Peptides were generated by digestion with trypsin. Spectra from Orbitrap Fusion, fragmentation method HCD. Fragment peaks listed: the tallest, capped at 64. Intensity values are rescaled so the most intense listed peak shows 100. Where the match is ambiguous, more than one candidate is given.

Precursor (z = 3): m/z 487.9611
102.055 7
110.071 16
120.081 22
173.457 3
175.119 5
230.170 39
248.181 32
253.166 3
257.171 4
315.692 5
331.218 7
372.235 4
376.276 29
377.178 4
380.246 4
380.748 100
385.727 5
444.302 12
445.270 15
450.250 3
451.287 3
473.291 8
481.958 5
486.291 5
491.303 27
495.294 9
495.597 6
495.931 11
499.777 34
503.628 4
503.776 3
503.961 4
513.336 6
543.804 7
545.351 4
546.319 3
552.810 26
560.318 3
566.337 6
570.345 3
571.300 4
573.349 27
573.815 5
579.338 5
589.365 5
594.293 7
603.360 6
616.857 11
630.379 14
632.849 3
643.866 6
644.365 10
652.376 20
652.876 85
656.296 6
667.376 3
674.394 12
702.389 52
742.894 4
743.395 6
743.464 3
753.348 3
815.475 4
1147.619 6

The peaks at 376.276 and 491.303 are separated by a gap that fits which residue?
Difference 115.027, in line with aspartate (D) (residue mass 115.027).

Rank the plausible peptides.
[TMT6plex]-TIEELRDK[TMT6plex], 99%

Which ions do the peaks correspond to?
102.055 [immonium E], 230.170 [cleaved tag], 315.692 [y3-NH3²⁺], 331.218 [b1], 372.235 [y4-NH3²⁺], 376.276 [y1], 380.748 [y4²⁺], 444.302 [b2], 445.270 [y5²⁺], 473.291 [y2-H2O], 481.958 [p-H2O³⁺], 486.291 [b6²⁺], 491.303 [y2], 543.804 [b7²⁺], 545.351 [a3], 566.337 [y7²⁺], 573.349 [b3], 630.379 [y3-NH3], 674.394 [a4], 702.389 [b4], 743.464 [y4-NH3], 815.475 [b5]

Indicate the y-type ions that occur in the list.
y1, y2, y4, y5 and y7.

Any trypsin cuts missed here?
1, C-terminal to R6.